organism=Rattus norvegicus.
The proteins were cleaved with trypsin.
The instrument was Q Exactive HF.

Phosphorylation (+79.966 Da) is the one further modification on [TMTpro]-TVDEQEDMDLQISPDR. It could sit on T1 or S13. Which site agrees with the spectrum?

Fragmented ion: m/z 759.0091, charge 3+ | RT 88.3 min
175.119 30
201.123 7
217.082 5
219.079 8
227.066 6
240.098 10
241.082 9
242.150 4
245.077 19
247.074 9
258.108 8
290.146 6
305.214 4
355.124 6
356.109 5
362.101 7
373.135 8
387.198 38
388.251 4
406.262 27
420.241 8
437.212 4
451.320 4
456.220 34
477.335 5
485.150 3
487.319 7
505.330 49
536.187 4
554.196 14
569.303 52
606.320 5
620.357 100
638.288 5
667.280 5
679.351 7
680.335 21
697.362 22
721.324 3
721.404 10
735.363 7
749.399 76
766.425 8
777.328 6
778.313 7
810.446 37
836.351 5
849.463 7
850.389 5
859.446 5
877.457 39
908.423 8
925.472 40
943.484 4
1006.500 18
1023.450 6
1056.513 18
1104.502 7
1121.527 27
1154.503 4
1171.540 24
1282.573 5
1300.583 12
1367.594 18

Ion(s) b2 at 505.330, b3 at 620.357 and b4 at 749.399: match for S13, no match for T1. The position is S13, as in [TMTpro]-TVDEQEDMDLQIS[Phospho]PDR.

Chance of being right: 0.99
Assignments: 175.119 y1, 217.082 int. DE-CO, 219.079 int. DM-CO, 227.066 int. DE-H2O, 240.098 int. EQ-H2O, 242.150 int. LQ, 245.077 int. DE, 247.074 int. DM, 258.108 int. EQ, 290.146 y2, 305.214 cleaved tag, 355.124 int. DEQ-H2O, 362.101 int. DMD, 373.135 int. DEQ, 387.198 y3, 406.262 b1, 456.220 y4-H3PO4, 477.335 a2, 487.319 b2-H2O, 505.330 b2, 536.187 y4-H2O, 554.196 y4, 569.303 y5-H3PO4, 620.357 b3, 667.280 y5, 697.362 y6-H3PO4, 721.404 a4, 749.399 b4, 777.328 y6-H2O, 778.313 y6-NH3, 810.446 y7-H3PO4, 849.463 a5, 859.446 b5-H2O, 877.457 b5, 908.423 y7, 925.472 y8-H3PO4, 1006.500 b6, 1023.450 y8, 1056.513 y9-H3PO4, 1104.502 b7-NH3, 1121.527 b7, 1171.540 y10-H3PO4, 1300.583 y11-H3PO4, 1367.594 b9